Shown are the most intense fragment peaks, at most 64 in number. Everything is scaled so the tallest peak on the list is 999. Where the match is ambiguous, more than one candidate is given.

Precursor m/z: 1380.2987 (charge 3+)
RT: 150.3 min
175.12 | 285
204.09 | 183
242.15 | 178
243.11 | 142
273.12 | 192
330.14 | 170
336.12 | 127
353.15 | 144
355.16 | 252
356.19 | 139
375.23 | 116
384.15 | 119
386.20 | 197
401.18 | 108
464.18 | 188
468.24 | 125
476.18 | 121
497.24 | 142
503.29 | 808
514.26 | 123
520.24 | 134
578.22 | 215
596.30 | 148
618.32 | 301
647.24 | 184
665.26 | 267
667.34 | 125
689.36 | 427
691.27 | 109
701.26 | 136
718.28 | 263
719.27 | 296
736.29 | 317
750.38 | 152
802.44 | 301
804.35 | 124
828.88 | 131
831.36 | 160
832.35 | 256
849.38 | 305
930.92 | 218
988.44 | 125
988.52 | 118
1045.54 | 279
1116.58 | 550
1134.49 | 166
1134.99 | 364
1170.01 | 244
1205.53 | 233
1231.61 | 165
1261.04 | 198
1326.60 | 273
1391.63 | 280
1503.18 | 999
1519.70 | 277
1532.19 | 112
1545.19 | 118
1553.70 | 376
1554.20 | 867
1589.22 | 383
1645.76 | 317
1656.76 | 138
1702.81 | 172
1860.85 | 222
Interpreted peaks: {"y1 +R": 175.12, "y3 +TV": 375.23, "y4 +Q": 503.29, "y5 +D": 618.32, "y6 +A": 689.36, "y7 +L": 802.44, "y8 +W": 988.52, "y9 +G": 1045.54, "y10 +A": 1116.58, "y12 +C[+57.0215]D": 1391.63, "y13 +Q": 1519.70, "y14 +H": 1656.76, "y14²⁺": 828.88, "y16 +GF": 1860.85, "y16²⁺": 930.92, "y17²⁺ +D": 988.44, "y19²⁺ +YE": 1134.49, "y20²⁺ +A": 1170.01, "y21²⁺ +A": 1205.53, "y26²⁺": 1503.18, "y27²⁺ +T": 1553.70, "y28²⁺ +A": 1589.22, "y29²⁺ +I": 1645.76, "b3 +AC[+47.9847]L": 336.12, "b4 +Q": 464.18, "b5 +N": 578.22, "b6 +S": 665.26, "b7 +A": 736.29, "b8 +I": 849.38, "b12": 1231.61, "y22-NH3²⁺": 1261.04, "y27-NH3²⁺": 1545.19, "b6-H2O": 647.24, "b7-H2O": 718.28, "b7-NH3": 719.27, "b8-H2O": 831.36, "b8-NH3": 832.35, "int. LQ": 242.15, "int. QN": 243.11, "int. NSA": 273.12, "int. QNS": 330.14, "int. PEQ": 355.16, "int. LQN": 356.19, "int. NSAI": 386.20, "int. QNSA": 401.18, "int. PEQL": 468.24, "int. PEQLQ": 596.30, "int. PEQLQA": 667.34, "y19²⁺ iso1": 1134.99, "y27²⁺ iso1": 1554.20}
Proposed peptide: AC[+47.9847]LQNSAIIATPEQLQAAYEDGFHQC[+57.0215]DAGWLADQTVR
Confidence: probable
Alternative assignments: none in contention
Modified residues: trioxidation on C2 and carbamidomethylation on C26
Molecular formula: C176H268N50O62S2
Precursor mass error: -1.3 ppm
Explained intensity: 87%
Backbone bonds with an ion: 27 of 36
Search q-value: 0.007
From protein: Aggrecan core protein (ACAN, P16112)
Protein positions: 174-210
Taxon: Homo sapiens
Precursor neutral mass: 4137.874 Da

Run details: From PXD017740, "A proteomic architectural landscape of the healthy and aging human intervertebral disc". The sample was obtained from Homo sapiens. Sample conditions: material: intervertebral disc; extract: 4M guanidine hydrochloride extract, tryptic peptides; fraction: high pH reversed-phase fraction 2. The protease here was trypsin. Spectra were acquired by HCD fragmentation; the instrument was Orbitrap Fusion Lumos.